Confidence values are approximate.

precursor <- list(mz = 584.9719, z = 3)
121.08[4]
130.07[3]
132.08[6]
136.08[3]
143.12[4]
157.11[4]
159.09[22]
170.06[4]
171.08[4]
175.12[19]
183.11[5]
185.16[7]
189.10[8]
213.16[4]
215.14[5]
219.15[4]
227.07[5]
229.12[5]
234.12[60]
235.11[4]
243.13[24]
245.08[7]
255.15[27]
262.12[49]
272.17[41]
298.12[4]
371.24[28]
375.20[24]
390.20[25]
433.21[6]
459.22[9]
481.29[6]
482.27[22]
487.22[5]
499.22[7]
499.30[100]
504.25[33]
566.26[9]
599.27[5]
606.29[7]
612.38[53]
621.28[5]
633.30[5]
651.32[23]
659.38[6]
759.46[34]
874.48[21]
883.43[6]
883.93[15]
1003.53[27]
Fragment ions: y4+ (499.30), a2+ (234.12), y5+ (612.38), b2+ (262.12), y2+ (272.17), y6+ (759.46), b4+ (504.25), y3+ (371.24), y2-NH3+ (255.15), y8+ (1003.53), internal-FLE (390.20), b3+ (375.20), internal-LE (243.13), b5+ (651.32), y4-NH3+ (482.27), y7+ (874.48), y1+ (175.12), internal-ED (245.08), y4-H2O+ (481.29), internal-ED-H2O (227.07), b5-H2O+ (633.30), internal-LE-CO (215.14), internal-VE (229.12), y1-H2O+ (157.11)
Proposed peptides:
1) [Carbamidomethyl]-GFLEFVEDFIQVPR: 0.75
Observed mass: 1751.894 Da

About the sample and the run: The sample was prepared from Homo sapiens. Sample details: strain: HEK293T; material: cells; treatment: paclitaxel (mitotic arrest); time: mitosis; medium: DMEM with 10% fetal bovine serum; extract: anti-FLAG immunoprecipitation, in-gel digest. Enzyme used for proteolysis: trypsin. How were the spectra acquired? On Q Exactive HF, using HCD.